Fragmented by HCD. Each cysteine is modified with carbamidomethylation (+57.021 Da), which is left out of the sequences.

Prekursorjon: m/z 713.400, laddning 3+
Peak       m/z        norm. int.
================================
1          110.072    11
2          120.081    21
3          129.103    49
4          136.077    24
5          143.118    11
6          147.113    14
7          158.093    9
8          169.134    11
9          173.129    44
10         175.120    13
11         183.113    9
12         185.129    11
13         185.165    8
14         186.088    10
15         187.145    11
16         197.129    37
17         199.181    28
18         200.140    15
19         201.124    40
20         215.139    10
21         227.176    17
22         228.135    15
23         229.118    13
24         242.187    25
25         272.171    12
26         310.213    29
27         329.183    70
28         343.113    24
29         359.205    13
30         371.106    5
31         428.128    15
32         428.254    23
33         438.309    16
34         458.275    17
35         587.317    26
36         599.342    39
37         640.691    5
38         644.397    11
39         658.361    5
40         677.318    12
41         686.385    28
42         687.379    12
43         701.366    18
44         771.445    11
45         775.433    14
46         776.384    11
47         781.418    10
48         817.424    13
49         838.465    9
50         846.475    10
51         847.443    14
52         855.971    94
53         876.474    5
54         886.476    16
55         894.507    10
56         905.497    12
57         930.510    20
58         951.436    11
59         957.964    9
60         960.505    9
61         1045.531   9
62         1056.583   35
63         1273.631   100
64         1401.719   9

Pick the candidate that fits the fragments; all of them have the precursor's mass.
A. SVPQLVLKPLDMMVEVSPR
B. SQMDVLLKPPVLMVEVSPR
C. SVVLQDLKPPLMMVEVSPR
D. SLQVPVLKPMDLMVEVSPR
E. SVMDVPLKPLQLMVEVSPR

(D)
The number of matched b and y ions is 10 for A, 8 for B, 7 for C, 17 for D and 8 for E.

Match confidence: 0.99
Identified fragments: 158.093 is y1-17 | 169.134 is int VP-28 | 173.129 is a2 | 175.120 is y1 | 183.113 is b2-18 | 197.129 is int VP | 200.140 is int QV-28 | 201.124 is b2 | 228.135 is int QV | 229.118 is int DL | 242.187 is int LK | 272.171 is y2 | 310.213 is int PVL | 329.183 is b3 | 359.205 is y3 | 428.254 is b4 | 438.309 is int PVLK | 458.275 is y4 | 587.317 is y5 | 686.385 is y6 | 701.366 is y12^2 | 817.424 is y7 | 855.971 is y15^2 | 905.497 is y16^2 | 930.510 is y8 | 1045.531 is y9 | 1273.631 is y11 | 1401.719 is y12